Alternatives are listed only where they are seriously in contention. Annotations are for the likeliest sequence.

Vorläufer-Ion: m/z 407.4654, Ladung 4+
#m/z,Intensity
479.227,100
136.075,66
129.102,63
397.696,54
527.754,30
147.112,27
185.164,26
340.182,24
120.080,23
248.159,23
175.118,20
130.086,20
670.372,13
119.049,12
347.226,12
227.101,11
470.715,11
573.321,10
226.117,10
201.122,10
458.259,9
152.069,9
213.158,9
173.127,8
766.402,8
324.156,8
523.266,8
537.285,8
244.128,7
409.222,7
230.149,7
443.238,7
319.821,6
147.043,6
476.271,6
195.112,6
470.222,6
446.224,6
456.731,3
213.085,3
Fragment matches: 147.112 [y1]; 248.159 [y2]; 347.226 [y3]; 476.271 [y4]; 573.321 [y5]; 670.372 [y6]; 479.227 [b8 2+]; 319.821 [b8 3+]; 527.754 [b9 2+]; 129.102 [y1-H2O]; 130.086 [y1-NH3]; 230.149 [y2-H2O]; 458.259 [y4-H2O]; 470.222 [b8-H2O 2+]; 470.715 [b8-NH3 2+]; 173.127 [internal VT-CO]; 195.112 [internal PP]; 201.122 [internal VT]; 213.085 [internal PD]; 227.101 [internal PE]; 324.156 [internal PPE]; 136.075 [Y immonium]
Shortlist:
- YDRPGRPDPPEVTK: fairly confident
Modifications: none
Elemental formula: C71H111N21O23
Calculated mass: 1625.8162 Da
Explained intensity: 65%
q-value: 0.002
Observed mass: 1625.832 Da

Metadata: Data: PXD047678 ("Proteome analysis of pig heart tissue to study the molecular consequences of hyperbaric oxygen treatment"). The analysed material came from Sus scrofa domesticus. Heart tissue minced, Triton X-100 extraction into pellet (myofilaments) and supernatant, SDS solubilisation, FASP digestion, C18/SCX stage-tip fractionation; nanoLC-MS/MS on Q Exactive, C18 column, data-dependent acquisition, positive mode. Sample conditions: material: heart tissue (left ventricle); treatment: control (normobaric ventilation); extract: Triton X-100 soluble supernatant. Digestion protease: trypsin. Fragmentation by HCD; spectra measured on Q Exactive.